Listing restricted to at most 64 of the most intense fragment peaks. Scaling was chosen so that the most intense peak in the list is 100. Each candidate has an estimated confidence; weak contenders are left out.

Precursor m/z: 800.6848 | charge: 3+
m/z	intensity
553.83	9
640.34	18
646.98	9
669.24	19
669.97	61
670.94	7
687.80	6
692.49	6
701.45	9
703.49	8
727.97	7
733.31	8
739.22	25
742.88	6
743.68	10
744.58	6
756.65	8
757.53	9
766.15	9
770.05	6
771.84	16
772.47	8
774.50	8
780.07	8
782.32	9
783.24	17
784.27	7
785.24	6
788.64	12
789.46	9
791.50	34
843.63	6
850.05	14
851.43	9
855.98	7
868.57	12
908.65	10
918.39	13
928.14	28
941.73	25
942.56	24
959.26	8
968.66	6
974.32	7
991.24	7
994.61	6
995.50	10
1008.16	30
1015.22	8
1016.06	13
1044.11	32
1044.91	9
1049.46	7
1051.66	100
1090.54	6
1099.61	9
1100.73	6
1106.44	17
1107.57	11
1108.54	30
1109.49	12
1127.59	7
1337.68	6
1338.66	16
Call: SPEGFFNTDLWGMDYPC(cam)VHK
P(correct): 0.99
PTMs: carbamidomethylation on C17
Chemical formula: C109H150N26O32S2
Precursor mass error: -1.0 ppm
Explained intensity: 24%
Precursor neutral mass: 2399.033 Da
Order not shown by the fragments: P2-E3, G4-F6, N7-D9, D14-Y15, P16-H19
Ion assignments:
m/z 553.83: y9(2+)
m/z 640.34: y5
m/z 646.98: y10(2+)
m/z 703.49: y11(2+)
m/z 771.84: y19(3+)
m/z 868.57: y14(2+)
m/z 918.39: y7
m/z 995.50: b9
m/z 1044.11: y17(2+)
m/z 1049.46: y8
m/z 1090.54: b10-18
m/z 1099.61: y18-18(2+)
m/z 1106.44: y9
m/z 1107.57: y9 M+1
m/z 1108.54: b10 or y18(2+)
m/z 1127.59: b19(2+)

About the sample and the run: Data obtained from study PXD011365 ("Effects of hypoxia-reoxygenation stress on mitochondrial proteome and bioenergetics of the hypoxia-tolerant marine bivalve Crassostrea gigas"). This sample is of Magallana gigas origin. Sample details: material: gill mitochondria; extract: phosphoprotein-enriched mitochondrial proteins. The digest was prepared with trypsin. MS2 resolution: low (0.5 m/z tolerance).